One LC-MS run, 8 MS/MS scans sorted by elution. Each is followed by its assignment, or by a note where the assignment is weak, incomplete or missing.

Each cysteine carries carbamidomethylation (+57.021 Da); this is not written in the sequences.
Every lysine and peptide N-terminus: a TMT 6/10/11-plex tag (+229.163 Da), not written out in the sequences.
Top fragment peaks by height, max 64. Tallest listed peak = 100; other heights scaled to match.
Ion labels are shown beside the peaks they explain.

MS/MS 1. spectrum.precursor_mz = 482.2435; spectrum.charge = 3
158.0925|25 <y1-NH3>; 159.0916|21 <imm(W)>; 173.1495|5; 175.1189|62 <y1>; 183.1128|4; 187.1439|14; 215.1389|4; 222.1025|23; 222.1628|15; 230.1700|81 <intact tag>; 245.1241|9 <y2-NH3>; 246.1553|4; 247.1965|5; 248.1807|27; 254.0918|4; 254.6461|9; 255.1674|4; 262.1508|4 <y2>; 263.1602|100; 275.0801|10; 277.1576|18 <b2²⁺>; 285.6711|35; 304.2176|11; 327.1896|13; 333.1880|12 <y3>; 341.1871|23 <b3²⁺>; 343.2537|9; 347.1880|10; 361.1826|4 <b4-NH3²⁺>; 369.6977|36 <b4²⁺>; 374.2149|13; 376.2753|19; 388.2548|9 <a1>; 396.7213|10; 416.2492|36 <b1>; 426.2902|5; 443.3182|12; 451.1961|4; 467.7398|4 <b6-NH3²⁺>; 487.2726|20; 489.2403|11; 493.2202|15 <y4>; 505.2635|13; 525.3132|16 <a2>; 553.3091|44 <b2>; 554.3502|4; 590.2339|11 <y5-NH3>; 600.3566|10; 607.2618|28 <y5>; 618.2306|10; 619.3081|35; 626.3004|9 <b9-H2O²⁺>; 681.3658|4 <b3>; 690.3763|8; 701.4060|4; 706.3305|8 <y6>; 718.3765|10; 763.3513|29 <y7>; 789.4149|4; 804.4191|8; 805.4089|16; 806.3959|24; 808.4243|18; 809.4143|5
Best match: WHQGVNCASR selected as M+1, secure
Calculated monoisotopic mass: 1442.7040 Da; Backbone bonds with an ion: 9 of 9; Source protein: Arylsulfatase D (ARSD, P51689)

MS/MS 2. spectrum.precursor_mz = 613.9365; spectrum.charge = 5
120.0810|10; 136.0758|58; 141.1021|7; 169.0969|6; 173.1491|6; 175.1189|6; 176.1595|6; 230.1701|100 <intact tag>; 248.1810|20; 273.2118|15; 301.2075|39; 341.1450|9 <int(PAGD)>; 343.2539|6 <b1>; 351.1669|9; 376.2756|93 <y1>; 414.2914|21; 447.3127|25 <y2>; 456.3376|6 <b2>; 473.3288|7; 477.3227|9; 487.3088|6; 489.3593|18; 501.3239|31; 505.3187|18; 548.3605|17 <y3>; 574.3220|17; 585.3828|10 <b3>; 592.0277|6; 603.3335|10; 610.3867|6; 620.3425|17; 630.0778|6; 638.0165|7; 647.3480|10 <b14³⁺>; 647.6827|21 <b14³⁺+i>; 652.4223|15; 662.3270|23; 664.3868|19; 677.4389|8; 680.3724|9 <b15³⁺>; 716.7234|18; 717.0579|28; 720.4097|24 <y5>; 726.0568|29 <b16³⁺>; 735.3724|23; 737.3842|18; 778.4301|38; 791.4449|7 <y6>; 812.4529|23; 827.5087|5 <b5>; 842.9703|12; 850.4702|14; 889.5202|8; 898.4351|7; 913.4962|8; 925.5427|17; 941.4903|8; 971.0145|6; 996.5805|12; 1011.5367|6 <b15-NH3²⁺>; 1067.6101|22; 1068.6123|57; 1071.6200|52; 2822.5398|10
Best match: ILELEEENDRLRAEVHPAGDTAK selected as M+2, favoured or ILELEEEN[Deamidated]DRLRAEVHPAGDTAK selected as M+1, outside chance
Source protein: Golgin subfamily B member 1 (GOLGB1, Q14789)

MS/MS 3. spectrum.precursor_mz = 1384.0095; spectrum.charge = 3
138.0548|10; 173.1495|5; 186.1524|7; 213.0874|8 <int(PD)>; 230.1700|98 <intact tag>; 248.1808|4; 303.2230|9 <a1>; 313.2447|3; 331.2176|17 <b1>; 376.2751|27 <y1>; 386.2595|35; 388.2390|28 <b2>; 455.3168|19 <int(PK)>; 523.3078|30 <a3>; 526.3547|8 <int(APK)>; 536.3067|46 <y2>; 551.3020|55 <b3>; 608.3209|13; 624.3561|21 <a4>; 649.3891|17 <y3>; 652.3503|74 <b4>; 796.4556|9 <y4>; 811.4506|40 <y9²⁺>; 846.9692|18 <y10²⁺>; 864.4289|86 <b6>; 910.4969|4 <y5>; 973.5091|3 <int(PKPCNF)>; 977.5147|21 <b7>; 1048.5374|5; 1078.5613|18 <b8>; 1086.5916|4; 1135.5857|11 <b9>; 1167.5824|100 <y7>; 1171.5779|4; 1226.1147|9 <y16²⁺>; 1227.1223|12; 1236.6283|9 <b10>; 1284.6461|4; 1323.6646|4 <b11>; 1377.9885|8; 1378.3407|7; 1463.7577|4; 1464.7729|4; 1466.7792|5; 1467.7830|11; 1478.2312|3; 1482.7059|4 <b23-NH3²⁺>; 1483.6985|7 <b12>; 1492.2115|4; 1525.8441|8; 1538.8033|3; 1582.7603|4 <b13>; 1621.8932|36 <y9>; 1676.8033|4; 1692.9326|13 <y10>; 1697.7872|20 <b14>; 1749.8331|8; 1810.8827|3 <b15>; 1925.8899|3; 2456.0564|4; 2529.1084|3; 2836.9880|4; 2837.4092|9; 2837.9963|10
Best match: TGYTPDITGTSCVDLNECNQAPKPCNFICK selected as M+2, probable or TGYTPDITGTSCVDLNECN[Deamidated]QAPKPCNFICK selected as M+1, outside chance
Calculated monoisotopic mass: 4147.0091 Da; Backbone bonds with an ion: 22 of 29; Source protein: Fibrillin-1 (FBN1, P35555)

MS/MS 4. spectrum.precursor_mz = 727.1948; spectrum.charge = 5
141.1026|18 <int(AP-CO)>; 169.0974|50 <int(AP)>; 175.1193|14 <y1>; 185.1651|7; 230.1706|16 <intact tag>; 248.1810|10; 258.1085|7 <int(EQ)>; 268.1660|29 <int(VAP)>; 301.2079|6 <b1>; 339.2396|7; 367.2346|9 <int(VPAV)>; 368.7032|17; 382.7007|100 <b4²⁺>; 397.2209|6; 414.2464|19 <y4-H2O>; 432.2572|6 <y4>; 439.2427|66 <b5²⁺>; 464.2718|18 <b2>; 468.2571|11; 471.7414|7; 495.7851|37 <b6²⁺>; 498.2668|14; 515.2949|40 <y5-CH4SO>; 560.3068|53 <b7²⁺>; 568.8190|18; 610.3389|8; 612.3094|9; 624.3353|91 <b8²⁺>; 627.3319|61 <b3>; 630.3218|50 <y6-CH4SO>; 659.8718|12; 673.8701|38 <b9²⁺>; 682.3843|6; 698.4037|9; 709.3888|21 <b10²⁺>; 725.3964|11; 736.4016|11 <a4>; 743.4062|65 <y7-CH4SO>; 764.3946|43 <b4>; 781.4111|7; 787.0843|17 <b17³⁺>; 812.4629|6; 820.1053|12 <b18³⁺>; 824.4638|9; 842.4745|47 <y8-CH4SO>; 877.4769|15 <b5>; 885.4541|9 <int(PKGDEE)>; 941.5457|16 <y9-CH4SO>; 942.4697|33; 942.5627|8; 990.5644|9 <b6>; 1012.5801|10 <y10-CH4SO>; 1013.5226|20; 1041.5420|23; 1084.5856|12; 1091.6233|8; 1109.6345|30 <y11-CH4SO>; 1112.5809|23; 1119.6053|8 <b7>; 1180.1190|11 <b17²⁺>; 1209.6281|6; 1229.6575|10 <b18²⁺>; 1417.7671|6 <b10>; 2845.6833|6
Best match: AYYHLLEQVAPKGDEEGVPAVVIDM[Oxidation]SGLR selected as M+1, probable or AYYHLLEQVAPKGDEEGVP[Oxidation]AVVIDMSGLR selected as M+1, outside chance
Calculated monoisotopic mass: 3629.9169 Da; Backbone bonds with an ion: 14 of 28; Source protein: Plastin-2 (LCP1, P13796)

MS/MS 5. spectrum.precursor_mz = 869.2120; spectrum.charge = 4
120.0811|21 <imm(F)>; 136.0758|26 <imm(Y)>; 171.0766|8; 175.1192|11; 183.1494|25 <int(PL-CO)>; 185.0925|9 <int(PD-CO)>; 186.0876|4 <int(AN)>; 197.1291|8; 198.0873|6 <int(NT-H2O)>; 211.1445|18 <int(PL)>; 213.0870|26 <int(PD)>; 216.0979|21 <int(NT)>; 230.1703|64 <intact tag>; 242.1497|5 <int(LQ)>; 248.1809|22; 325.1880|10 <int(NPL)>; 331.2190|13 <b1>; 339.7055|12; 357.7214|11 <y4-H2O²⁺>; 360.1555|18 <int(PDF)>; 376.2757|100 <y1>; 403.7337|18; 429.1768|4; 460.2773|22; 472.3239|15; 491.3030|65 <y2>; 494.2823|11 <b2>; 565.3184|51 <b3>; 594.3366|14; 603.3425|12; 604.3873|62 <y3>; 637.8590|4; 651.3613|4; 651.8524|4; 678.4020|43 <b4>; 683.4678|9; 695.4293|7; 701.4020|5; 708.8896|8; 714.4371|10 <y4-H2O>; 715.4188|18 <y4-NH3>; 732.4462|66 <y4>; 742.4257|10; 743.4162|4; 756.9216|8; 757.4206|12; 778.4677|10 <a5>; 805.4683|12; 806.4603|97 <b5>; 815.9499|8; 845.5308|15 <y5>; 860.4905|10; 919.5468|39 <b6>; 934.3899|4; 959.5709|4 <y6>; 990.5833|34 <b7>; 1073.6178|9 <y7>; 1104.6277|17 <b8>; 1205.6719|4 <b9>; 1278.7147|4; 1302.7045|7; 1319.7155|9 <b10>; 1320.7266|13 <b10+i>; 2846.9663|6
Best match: TYALQLANTNPLYPDFSTSANNIQIDK selected as M+3, secure
Calculated monoisotopic mass: 3469.8135 Da; Backbone bonds with an ion: 17 of 26; Source protein: N-acetylgalactosamine kinase (GALK2, Q01415)

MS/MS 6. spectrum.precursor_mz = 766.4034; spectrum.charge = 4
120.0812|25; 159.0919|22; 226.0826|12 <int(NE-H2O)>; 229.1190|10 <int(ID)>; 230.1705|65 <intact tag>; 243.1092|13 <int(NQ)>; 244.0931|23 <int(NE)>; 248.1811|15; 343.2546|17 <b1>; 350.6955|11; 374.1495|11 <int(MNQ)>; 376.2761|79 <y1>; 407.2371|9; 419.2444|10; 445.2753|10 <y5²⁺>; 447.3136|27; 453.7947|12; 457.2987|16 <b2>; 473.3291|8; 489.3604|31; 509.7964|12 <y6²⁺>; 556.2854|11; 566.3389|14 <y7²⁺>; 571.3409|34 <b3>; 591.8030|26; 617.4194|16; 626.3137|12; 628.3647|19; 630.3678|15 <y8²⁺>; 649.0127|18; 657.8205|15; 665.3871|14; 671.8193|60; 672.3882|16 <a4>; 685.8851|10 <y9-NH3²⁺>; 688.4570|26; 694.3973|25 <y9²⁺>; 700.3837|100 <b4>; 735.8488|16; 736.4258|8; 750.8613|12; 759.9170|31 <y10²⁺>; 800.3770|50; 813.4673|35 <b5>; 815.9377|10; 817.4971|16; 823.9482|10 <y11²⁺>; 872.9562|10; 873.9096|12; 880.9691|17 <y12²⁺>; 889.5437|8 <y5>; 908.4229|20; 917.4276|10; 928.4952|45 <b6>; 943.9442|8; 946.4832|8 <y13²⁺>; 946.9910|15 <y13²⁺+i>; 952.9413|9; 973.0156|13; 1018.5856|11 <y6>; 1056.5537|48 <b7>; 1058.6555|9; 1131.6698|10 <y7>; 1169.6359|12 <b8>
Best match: INNEIDQLMNQMQQIETQQRK selected as M+2, probable
Calculated monoisotopic mass: 3059.5898 Da; Backbone bonds with an ion: 17 of 20; Source protein: Structural maintenance of chromosomes protein 3 (SMC3, Q9UQE7)

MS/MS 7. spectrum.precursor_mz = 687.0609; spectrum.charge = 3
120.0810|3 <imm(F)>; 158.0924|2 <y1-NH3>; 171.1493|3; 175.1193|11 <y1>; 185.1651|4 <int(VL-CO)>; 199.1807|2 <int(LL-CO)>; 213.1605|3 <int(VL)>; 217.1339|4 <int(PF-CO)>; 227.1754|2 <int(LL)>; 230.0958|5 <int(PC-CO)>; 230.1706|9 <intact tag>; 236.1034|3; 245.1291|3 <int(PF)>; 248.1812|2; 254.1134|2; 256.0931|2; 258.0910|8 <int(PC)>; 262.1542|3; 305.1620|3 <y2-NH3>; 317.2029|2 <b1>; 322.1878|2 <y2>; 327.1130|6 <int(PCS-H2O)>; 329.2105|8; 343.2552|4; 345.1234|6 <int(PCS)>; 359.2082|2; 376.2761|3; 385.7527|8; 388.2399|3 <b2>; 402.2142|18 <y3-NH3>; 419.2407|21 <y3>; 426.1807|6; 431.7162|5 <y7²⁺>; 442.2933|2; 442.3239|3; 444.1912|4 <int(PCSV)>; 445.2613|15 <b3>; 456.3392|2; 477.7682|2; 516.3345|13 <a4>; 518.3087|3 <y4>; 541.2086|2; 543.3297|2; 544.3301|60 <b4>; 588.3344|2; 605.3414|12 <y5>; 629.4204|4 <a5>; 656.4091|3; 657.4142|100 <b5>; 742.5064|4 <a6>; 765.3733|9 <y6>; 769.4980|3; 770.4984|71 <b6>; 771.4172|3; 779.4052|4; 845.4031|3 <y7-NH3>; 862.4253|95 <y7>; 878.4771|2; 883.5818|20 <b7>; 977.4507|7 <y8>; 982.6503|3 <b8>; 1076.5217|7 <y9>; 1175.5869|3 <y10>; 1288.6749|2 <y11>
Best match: SAGVLLLVVDPCSVPFR selected as M+1, secure
Calculated monoisotopic mass: 2057.1546 Da; Backbone bonds with an ion: 16 of 16; Source protein: Cell surface hyaluronidase CEMIP2 (CEMIP2, Q9UHN6)

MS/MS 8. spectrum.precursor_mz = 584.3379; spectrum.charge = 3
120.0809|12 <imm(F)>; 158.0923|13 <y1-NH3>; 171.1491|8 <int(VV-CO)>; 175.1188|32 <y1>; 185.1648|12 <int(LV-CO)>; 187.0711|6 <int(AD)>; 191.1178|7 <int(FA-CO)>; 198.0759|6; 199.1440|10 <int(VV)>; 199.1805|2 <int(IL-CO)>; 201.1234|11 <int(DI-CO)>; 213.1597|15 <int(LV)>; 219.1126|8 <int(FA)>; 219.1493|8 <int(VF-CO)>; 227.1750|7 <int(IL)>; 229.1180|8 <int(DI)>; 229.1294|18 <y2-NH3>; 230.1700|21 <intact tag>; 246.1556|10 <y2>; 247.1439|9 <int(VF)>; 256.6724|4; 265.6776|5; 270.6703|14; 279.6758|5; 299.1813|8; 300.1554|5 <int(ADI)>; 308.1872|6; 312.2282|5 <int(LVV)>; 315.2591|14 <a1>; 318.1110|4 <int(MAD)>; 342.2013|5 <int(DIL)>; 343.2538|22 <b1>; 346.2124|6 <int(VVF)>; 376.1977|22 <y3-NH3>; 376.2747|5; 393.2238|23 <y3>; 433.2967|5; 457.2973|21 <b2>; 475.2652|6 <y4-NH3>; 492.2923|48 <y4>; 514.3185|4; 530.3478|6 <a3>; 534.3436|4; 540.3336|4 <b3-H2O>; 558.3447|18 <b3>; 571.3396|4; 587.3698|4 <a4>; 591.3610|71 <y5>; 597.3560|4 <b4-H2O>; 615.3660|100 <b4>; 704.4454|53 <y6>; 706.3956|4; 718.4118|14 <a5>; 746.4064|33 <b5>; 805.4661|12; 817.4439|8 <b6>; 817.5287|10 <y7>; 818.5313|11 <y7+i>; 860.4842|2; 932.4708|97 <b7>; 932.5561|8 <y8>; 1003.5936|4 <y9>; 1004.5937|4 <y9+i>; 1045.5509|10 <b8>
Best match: INTGMADILVVFAR selected as M+2, secure
Calculated monoisotopic mass: 1747.9858 Da; Backbone bonds with an ion: 13 of 13; Source protein: Macrophage metalloelastase (MMP12, P39900)

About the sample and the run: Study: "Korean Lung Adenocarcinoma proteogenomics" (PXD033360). Sample source (organism): Homo sapiens. The sample: material: lung tissue; clinical group: never-smoker lung adenocarcinoma without EGFR or ALK alteration; extract: tryptic peptides, high-pH reversed-phase fraction, global proteome; fraction: 24. The protease here was trypsin. Run on Q Exactive, fragmented with HCD.